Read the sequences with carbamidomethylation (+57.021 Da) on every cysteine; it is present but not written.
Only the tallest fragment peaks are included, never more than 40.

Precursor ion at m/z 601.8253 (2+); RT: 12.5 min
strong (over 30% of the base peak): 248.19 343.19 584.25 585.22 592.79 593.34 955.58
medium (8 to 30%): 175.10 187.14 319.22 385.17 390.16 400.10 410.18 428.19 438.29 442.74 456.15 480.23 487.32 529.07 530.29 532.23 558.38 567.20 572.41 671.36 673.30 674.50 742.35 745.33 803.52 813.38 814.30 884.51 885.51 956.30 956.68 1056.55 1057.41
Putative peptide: RGTEQVAAAATK
Match probability: 0.99
Modifications: none
Formula: C49H87N17O18
Calculated mass: 1201.6415 Da
Cleavages seen: 7 of 11
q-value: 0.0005
Species: Prymnesium parvum
Neutral mass: 1201.636 Da
Order not shown by the fragments: R1-Q5
Peak assignments: 248.19: y2 +TK; 319.22: y3 +A; 390.16: y4 +A; 532.23: y6 +AA; 572.41: b5; 671.36: b6 +V; 742.35: b7 +A; 813.38: b8 +A; 884.51: b9 +A; 442.74: b9++; 955.58: b10 +A; 1056.55: b11 +T; 592.79: precursor-H2O++; 1057.41: b11 M+1

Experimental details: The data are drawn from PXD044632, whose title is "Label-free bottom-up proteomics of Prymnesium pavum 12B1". Species: Prymnesium parvum. Recorded for this sample: strain: 12B1; material: lyophilized cell pellet; extract: tryptic peptides (urea/SDS lysate). Digestion protease: trypsin. Note that the data were acquired on Orbitrap Fusion with CID fragmentation. Fragment tolerance: 0.5 m/z.